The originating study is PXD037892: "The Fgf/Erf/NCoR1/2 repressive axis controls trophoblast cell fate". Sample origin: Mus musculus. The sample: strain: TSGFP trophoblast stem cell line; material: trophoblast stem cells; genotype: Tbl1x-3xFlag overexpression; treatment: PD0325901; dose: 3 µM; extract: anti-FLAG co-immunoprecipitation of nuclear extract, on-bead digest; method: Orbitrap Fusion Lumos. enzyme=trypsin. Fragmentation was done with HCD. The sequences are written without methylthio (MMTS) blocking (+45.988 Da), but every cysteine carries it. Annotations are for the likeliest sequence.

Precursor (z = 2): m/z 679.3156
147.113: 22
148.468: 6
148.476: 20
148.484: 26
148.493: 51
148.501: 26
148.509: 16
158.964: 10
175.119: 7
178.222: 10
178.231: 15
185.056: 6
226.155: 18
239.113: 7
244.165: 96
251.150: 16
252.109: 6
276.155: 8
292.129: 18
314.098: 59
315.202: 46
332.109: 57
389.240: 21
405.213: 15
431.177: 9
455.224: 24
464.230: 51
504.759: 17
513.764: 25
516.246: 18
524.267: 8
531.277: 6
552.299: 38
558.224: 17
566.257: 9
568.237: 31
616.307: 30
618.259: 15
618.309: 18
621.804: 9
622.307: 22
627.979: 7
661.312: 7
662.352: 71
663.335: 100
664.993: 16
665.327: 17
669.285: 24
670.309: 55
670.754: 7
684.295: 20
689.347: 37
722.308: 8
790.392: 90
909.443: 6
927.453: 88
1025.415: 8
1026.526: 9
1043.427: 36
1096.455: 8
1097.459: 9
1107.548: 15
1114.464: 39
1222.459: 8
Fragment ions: y(1)+ 147.113, b(2)-H2O+ 185.056, y(2)-H2O+ 226.155, int. HT 239.113, y(2)+ 244.165, b(3)-H2O+ 314.098, y(3)+ 315.202, b(3)+ 332.109, b(4)+ 431.177, y(9)-H2O++ 455.224, y(9)++ 464.230, y(10)-H2O++ 504.759, y(10)++ 513.764, y(5)+ 531.277, b(5)+ 568.237, y(6)+ 618.309, y(12)++ 621.804, b(6)+ 669.285, precursor-H2O++ 670.309, y(7)+ 689.347, b(7)-H2O+ 722.308, y(8)+ 790.392, y(9)-H2O+ 909.443, y(9)+ 927.453, b(10)-H2O+ 1025.415, y(10)+ 1026.526, b(10)+ 1043.427, b(11)-H2O+ 1096.455, b(11)-H2O+ isotope 1097.459, b(11)+ 1114.464
Candidate: DSEVHTASTDAPK (99%)
Error: +0.7 ppm
Bond coverage: 10 of 12
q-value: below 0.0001
Source protein: Zinc finger protein 516 (Znf516, Q7TSH3)
Protein positions: 1125-1137